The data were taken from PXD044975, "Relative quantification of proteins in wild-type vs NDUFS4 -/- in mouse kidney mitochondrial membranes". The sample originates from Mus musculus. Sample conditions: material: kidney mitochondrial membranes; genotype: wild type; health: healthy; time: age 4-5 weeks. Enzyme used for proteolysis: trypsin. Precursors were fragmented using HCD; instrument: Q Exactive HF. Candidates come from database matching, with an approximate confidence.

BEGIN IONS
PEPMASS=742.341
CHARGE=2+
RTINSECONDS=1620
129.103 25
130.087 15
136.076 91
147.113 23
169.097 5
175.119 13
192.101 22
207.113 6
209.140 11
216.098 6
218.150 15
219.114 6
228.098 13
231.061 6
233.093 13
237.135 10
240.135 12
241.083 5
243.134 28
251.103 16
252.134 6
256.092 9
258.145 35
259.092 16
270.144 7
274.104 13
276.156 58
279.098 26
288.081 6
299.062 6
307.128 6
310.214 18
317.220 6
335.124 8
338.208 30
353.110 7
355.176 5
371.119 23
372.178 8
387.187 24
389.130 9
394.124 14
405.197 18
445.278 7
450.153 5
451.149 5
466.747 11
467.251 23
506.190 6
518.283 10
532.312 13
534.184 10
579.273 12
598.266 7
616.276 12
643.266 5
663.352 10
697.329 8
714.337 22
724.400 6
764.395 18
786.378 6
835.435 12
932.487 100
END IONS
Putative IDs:
1) YDDGTPATMSQVAK - 99%
Formula: C62H98N16O24S
Share of listed intensity explained: 48%
Bonds covered: 12 of 13
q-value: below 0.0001
Observed mass: 1482.667 Da
Cleavage: one end was not made by the enzyme
Explained peaks: y1-H2O (129.103), y1-NH3 (130.087), immonium Y (136.076), y1 (147.113), y2 (218.150), a2 (251.103), int TPA-H2O (252.134), int DGT-H2O (256.092), int TPA (270.144), int DGT (274.104), b2 (279.098), int DDG (288.081), y3 (317.220), int DDGT (389.130), b3 (394.124), y4 (445.278), b4 (451.149), y9++ (466.747), y5 (532.312), b5-H2O (534.184), int PATMSQ (616.276), y6 (663.352), y7 (764.395), y8 (835.435), y9 (932.487)